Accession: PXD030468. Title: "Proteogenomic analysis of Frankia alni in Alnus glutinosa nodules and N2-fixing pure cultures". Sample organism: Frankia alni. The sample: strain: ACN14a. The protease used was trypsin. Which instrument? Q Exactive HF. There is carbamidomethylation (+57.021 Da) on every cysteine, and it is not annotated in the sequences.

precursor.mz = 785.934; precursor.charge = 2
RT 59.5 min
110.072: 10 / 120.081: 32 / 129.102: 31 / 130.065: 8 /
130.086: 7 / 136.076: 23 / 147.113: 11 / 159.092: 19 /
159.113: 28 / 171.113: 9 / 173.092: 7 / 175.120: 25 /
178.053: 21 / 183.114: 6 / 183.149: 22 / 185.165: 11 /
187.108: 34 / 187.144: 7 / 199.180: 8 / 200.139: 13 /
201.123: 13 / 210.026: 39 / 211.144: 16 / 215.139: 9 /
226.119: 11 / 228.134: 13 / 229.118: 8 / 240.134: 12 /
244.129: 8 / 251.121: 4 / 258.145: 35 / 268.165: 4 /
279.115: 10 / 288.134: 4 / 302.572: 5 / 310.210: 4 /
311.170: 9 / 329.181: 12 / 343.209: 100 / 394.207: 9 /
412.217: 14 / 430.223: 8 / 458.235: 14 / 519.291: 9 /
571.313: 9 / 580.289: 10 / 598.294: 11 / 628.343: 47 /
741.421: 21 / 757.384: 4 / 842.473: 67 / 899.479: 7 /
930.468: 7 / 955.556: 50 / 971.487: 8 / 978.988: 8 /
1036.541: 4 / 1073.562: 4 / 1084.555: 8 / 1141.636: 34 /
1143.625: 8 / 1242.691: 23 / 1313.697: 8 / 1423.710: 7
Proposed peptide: SVAATWITLGLDPAR (0.99)
PTMs: none
Molecular formula: C71H115N19O21
Backbone bonds with an ion: 12 of 14
Taxon: Frankia alni
Residues whose order the peaks leave open: S1-V2, P13-A14
What each peak is: 159.092 [imm. W], 159.113 [a2], 171.113 [VA internal], 173.092 [AT internal], 175.120 [y1], 187.108 [b2], 187.144 [IT-CO internal], 201.123 [LD-CO internal], 215.139 [IT internal], 226.119 [AAT-H2O internal], 229.118 [LD internal], 240.134 [b3-H2O], 244.129 [AAT internal], 258.145 [b3], 288.134 [TW internal], 311.170 [b4-H2O], 329.181 [b4], 343.209 [y3], 412.217 [b5-H2O], 430.223 [b5], 458.235 [y4], 571.313 [y5], 598.294 [b6-H2O], 628.343 [y6], 741.421 [y7], 842.473 [y8], 955.556 [y9], 1141.636 [y10], 1242.691 [y11]